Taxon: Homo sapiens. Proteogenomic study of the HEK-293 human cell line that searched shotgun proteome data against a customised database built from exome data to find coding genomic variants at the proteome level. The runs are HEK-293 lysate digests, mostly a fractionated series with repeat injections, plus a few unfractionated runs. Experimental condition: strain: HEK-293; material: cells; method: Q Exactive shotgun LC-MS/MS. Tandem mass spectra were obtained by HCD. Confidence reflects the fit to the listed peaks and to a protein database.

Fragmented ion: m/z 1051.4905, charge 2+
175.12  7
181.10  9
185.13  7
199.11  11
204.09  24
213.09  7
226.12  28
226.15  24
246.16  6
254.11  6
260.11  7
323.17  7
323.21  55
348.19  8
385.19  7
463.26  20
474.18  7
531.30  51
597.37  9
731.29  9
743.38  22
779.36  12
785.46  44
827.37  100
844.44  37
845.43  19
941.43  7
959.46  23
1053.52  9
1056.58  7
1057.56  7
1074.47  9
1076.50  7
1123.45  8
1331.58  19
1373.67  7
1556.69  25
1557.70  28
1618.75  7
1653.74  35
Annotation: 175.12 (y1), 246.16 (y2), 531.30 (y4), 743.38 (y6), 844.44 (y7), 959.46 (y8), 1074.47 (y9), 1331.58 (y11), 1556.69 (y13), 1653.74 (y14), 827.37 (y14++), 185.13 (b2), 348.19 (b3), 181.10 (internal TP-H2O), 199.11 (internal TP), 213.09 (internal PD), 226.12 (internal PQ), 1557.70 (y13 M+1)
Putative peptide: LAYTPPQEQDDTPDWVAR [0.99]
Modified residues: none | Protein match: Amidophosphoribosyltransferase (PPAT, Q06203) | Protein's organism: Homo sapiens | Neutral mass: 2100.966 Da | Order not shown by the fragments: L1-A2, P6-Q7, E8-Q9, P13-D14, W15-V16